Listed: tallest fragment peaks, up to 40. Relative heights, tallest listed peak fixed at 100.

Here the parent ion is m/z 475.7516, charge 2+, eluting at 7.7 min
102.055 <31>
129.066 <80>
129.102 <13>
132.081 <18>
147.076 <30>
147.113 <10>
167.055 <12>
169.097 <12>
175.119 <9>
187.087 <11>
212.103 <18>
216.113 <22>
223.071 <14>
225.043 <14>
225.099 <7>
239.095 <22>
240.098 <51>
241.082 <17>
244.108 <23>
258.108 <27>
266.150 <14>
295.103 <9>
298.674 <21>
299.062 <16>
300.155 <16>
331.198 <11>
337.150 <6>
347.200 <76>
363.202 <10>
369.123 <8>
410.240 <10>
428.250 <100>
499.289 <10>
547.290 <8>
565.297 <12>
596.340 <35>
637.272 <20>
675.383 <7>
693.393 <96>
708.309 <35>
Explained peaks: {"y1": 147.113, "y3": 331.198, "y4": 428.250, "y5": 499.289, "y6": 596.340, "y6²⁺": 298.674, "y7": 693.393, "y7²⁺": 347.200, "b2": 258.108, "y1-H2O": 129.102, "y4-H2O": 410.240, "y7-H2O": 675.383, "b2-H2O": 240.098, "b2-NH3": 241.082, "b3-H2O": 337.150, "a1": 102.055, "internal PA": 169.097, "internal PPA": 266.150, "internal PPAP": 363.202, "internal PPAPPS": 547.290}
Putative peptide: EQPPAPPSK
Match confidence: 0.99
Modified residues: none
Formula: C42H67N11O14
Theoretical neutral mass: 949.4869 Da
Error: +1.8 ppm
Backbone bonds with an ion: 6 of 8
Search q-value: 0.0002
Protein match: Uncharacterized protein (CHLRE_09g387912v5, A0A2K3DDV8)
Protein positions: 608-616
Taxon: Chlamydomonas reinhardtii
Measured neutral mass: 949.489 Da

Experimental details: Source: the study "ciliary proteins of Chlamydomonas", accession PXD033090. The material is from Chlamydomonas reinhardtii. Recorded for this sample: strain: 21gr (CC-1690, mt+); genotype: wild type; material: cilia. Protein digestion was performed with trypsin. Measured on Q Exactive HF (HCD).